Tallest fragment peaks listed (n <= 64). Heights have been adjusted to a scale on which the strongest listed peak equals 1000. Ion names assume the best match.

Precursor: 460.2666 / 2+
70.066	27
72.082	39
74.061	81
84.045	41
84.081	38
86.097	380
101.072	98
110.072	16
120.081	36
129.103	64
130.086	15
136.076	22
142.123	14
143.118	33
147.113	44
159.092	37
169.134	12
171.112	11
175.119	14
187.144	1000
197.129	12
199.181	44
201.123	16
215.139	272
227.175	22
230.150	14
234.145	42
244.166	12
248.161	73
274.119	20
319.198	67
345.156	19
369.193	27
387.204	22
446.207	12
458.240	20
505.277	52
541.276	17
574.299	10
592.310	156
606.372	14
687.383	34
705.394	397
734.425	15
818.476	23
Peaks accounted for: y1+ = 147.113, y2+ = 248.161, y3+ = 319.198, y4+ = 505.277, y5+ = 592.310, y6+ = 705.394, y7+ = 818.476, b2+ = 215.139, y1-H2O+ = 129.103, y1-NH3+ = 130.086, y2-H2O+ = 230.150, y5-H2O+ = 574.299, y6-H2O+ = 687.383, b2-H2O+ = 197.129, a1+ = 74.061, a2+ = 187.144, LL-CO internal = 199.181, LS internal = 201.123, LL internal = 227.175, SW internal = 274.119, SWA internal = 345.156, LSW-H2O internal = 369.193, LSW internal = 387.204, SWAT internal = 446.207, LSWA internal = 458.240, Imm-K-NH3 = 84.081, Imm-L/I = 86.097, Imm-W = 159.092
Suggested sequence: TLLSWATK
Match confidence: 0.99
Alternative assignments: none in contention
Formula: C43H70N10O12 | Mass error: +1.3 ppm | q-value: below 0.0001 | Protein match: Acetylglutamate kinase (argB, Q7MYD7) | Position in protein: 86-93 | Taxon: Photorhabdus laumondii | Order not fixed by the main ion series: none

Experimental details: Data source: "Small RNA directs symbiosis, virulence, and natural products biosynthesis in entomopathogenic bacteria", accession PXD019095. The sample originates from Photorhabdus laumondii. The peptides result from digestion with trypsin. Spectra from Q Exactive.